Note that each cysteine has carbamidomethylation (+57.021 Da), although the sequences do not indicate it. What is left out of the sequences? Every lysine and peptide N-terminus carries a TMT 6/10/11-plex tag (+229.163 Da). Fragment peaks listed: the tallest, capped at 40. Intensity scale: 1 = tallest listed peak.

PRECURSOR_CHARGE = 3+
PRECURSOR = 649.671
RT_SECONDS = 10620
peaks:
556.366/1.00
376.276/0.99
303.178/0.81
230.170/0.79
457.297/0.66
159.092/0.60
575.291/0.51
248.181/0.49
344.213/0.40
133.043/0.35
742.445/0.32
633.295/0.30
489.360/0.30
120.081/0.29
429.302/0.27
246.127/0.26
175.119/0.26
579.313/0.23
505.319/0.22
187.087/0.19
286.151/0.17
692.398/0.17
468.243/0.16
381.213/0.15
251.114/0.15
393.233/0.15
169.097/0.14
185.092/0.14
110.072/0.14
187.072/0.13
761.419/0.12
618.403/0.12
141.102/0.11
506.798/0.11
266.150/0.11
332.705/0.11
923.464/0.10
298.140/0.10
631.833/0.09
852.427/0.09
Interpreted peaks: immonium C(cam) 133.043; immonium W 159.092; y1 175.119; internal-GE 187.072; intact tag 230.170; y2-NH3 286.151; y2 303.178; b1 344.213; a2 429.302; b2 457.297; b3 556.366; y5 633.295; b4 742.445
Leading candidate: NIVWIGECISQDQR
Confidence in the match: 99%
Mods: only the fixed ones
Calculated monoisotopic mass: 1945.9883 Da
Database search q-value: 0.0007
Precursor neutral mass: 1945.991 Da

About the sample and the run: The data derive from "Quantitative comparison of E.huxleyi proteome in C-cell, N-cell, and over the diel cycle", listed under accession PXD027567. This sample is of Emiliania huxleyi origin. Proteins were proteolysed with trypsin. Peptides were fragmented with HCD and the spectra were recorded on Q Exactive HF.